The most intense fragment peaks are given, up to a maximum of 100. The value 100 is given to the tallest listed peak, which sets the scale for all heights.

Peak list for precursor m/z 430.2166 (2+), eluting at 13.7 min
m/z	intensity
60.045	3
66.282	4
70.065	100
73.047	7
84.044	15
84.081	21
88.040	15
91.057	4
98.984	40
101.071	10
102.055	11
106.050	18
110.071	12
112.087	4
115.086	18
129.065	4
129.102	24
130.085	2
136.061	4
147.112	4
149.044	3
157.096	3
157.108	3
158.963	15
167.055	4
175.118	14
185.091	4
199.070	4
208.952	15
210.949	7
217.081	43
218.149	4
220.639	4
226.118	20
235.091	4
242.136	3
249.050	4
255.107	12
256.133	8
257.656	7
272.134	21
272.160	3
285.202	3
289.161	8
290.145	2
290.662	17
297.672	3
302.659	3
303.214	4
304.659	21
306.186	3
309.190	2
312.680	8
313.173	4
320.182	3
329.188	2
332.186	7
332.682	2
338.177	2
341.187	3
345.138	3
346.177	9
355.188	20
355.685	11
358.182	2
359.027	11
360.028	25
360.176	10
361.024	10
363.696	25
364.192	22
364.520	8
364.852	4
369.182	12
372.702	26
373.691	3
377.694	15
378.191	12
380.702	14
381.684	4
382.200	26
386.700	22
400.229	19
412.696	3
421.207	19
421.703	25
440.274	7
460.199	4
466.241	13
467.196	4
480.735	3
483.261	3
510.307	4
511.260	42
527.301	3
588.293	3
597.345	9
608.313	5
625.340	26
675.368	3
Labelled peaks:
- y1, 106.050
- y2, 235.091
- y4, 460.199
- y5, 588.293
- y6^2, 372.702
- b2, 272.134
- b3, 400.229
- b5, 625.340
- b5^2, 313.173
- b6^2, 377.694
- y2-18, 217.081
- y3-18, 345.138
- y6-18^2, 363.696
- y6-17^2, 364.192
- b2-17, 255.107
- b5-17, 608.313
- b5-17^2, 304.659
- b6-17^2, 369.182
- a1, 88.040
- a5, 597.345
- p-18^2, 421.207
- p-17^2, 421.703
- imm(S), 60.045
- imm(P), 70.065
- imm(E-18), 84.044
- imm(K-17), 84.081
- imm(Q), 101.071
- imm(E), 102.055
- imm(R-17), 112.087
First choice: DRKPQES
Probability correct: 95%
Other candidates: none
Calculated monoisotopic mass: 858.4195 Da
Explained intensity: 46%
Organism: Macaca mulatta
Neutral mass: 858.419 Da
Residues whose order the peaks leave open: P4-Q5

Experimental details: Species in the dataset: Macaca mulatta and Rattus norvegicus. Experimental condition: material: dorsolateral prefrontal cortex; time: 7 years of age; age group: young; extract: heat-stable fraction, TiO2 phosphopeptide enrichment. The digest was prepared with trypsin. Acquisition was done on Q Exactive.